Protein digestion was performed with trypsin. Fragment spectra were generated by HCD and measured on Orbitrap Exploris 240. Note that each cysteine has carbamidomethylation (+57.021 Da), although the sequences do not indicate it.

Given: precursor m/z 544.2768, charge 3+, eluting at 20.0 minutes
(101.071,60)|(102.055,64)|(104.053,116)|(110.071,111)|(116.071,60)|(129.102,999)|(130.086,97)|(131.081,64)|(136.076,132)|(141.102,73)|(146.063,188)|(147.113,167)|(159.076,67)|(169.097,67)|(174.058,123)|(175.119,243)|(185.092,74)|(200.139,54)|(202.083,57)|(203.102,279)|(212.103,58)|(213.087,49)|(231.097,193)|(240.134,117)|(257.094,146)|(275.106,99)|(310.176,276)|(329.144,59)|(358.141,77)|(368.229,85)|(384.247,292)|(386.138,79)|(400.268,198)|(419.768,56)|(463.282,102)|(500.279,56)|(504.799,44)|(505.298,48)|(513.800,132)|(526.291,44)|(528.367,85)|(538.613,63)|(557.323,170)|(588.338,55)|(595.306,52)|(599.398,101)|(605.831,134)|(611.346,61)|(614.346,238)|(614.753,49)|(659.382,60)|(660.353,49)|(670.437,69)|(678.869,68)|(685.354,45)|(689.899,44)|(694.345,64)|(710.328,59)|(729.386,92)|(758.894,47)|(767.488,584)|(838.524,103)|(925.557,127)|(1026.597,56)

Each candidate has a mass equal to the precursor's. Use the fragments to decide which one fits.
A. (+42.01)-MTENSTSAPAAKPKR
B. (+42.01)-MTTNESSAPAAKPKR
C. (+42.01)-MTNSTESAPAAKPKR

A
b and y ion matches: 19 for A, 15 for B and 15 for C.

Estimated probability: 0.99
Annotation:
102.055: imm. E
104.053: imm. M
131.081: SA-CO internal
141.102: AP-CO internal
146.063: a1
159.076: SA internal
169.097: AP internal
174.058: b1
175.119: y1
200.139: AK internal
202.083: NS internal
203.102: TE-CO internal
213.087: TE-H2O internal
231.097: TE internal
240.134: APA internal
257.094: b2-H2O
275.106: b2
368.229: PAAK internal
384.247: y7²⁺
386.138: b3-H2O
400.268: y3
419.768: y8²⁺
463.282: y9²⁺
504.799: y10-H2O²⁺
505.298: y10-NH3²⁺
513.800: y10²⁺
528.367: y4
557.323: y11²⁺
599.398: y5
605.831: y12-NH3²⁺
614.346: y12²⁺
670.437: y6
678.869: y13²⁺
729.386: y14²⁺
767.488: y7
838.524: y8
925.557: y9
1026.597: y10